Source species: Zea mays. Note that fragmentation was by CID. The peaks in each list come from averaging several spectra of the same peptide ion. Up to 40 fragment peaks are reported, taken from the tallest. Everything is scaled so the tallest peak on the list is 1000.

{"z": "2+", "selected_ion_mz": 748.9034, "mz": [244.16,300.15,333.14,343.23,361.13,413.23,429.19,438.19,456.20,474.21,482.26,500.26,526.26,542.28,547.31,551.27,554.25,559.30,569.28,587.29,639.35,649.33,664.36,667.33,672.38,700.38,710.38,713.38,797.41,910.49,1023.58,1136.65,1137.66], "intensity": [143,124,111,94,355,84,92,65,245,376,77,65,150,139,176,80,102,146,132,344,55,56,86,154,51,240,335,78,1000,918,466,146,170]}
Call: SSGELLLSYGFVPK (prob. 99%)
PTMs: none | Calculated mass: 1495.7922 Da | Matched intensity: 83% | Bond coverage: 8 of 13 | Order not fixed by the main ion series: S1-E4, G10-F11, P13-K14
Ion assignments: 244.16 y2, 300.15 int GEL, 333.14 a4, 343.23 y3, 361.13 b4, 413.23 int GELL, 456.20 b5-H2O, 474.21 b5, 547.31 y5, 559.30 a6, 569.28 b6-H2O, 587.29 b6, 672.38 a7, 700.38 b7, 710.38 y6, 797.41 y7, 910.49 y8, 1023.58 y9, 1136.65 y10, 1137.66 y10 M+1